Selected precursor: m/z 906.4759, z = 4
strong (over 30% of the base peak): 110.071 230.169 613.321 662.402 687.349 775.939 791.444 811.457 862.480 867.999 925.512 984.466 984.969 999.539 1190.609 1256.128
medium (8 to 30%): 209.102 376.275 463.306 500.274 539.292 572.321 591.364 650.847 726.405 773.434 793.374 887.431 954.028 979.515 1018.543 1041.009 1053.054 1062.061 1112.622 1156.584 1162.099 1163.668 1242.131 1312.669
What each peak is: 376.275 [y1], 463.306 [y2], 591.364 [y3], 662.402 [y4], 791.444 [y5], 862.480 [y6], 999.539 [y7], 500.274 [y7(2+)], 1112.622 [y8], 650.847 [y10(2+)], 887.431 [y15(2+)], 979.515 [y26(3+)], 572.321 [b4], 687.349 [b5], 613.321 [b10(2+)], 726.405 [b12(2+)], 775.939 [b13(2+)], 811.457 [b14(2+)], 867.999 [b15(2+)], 925.512 [b16(2+)], 954.028 [b17(2+)], 1018.543 [b18(2+)], 1062.061 [b19(2+)], 1162.099 [b21(2+)], 1190.609 [b22(2+)], 1256.128 [b23(2+)], 1312.669 [b24(2+)], 773.434 [y5-H2O], 1053.054 [b19-H2O(2+)], 209.102 [internal-HA], 110.071 [imm H], 230.169 [cleaved tag]
Best hit: [TMT6plex]-AEAADLRPGDIIVAIN[Deamidated]GESAEGMLHAEAQSK[TMT6plex], probability 0.90
Elemental formula: C149[13C]8H258N40[15N]2O53S | Monoisotopic mass: 3621.8714 Da | Error: +0.8 ppm | Explained intensity: 87% | Source protein: PDZ and LIM domain protein 2 (A0ABI8A1V2) | Neutral mass: 3621.874 Da | Stretches of unproven order: A1-A4, L6-D10, A20-E21

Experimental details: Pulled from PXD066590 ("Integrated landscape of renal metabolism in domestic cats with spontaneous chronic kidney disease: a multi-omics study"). Source organism: Felis catus. Recorded for this sample: material: kidney cortex. The peptides come from proteins digested with trypsin. The mass spectrometer was Orbitrap Fusion Lumos.